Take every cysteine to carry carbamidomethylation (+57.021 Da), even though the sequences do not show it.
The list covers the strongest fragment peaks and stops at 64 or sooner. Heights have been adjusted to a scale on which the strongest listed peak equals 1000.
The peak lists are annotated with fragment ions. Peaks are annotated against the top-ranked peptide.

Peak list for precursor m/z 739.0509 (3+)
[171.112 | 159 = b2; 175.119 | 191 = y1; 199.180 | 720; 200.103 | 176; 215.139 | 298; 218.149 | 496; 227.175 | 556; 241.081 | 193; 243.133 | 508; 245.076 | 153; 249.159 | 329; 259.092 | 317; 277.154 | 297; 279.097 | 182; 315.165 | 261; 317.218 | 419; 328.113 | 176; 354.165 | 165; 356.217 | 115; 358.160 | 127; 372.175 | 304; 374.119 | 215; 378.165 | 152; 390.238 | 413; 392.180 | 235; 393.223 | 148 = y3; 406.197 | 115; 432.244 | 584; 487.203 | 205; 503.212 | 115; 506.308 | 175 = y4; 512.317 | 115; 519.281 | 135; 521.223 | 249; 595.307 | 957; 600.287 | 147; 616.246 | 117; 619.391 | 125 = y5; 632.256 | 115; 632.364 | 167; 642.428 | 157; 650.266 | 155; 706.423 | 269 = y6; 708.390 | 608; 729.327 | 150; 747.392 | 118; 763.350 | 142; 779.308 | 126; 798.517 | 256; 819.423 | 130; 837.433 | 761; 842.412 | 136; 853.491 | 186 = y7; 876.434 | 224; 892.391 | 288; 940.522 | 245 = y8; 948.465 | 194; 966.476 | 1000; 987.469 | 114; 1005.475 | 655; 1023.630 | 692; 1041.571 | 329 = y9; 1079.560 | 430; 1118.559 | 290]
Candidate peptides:
1. VAADTPDDIYLTSFSILFAR (fairly confident)
PTMs: none
Monoisotopic mass: 2214.1208 Da
Precursor error: +4.5 ppm
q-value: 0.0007
Organism: Acetivibrio thermocellus
Neutral mass: 2214.131 Da

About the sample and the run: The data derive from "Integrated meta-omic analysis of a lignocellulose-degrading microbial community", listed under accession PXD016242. Recorded for this sample: organism: SEM1b microbial consortium (Ruminiclostridium thermocellum, Coprothermobacter proteolyticus, Methanothermobacter thermautotrophicus and others); material: cells from culture; medium: spruce cellulose medium; time: 18 h. Proteins were proteolysed with trypsin. Instrument used: Q Exactive. Fragmentation used: HCD.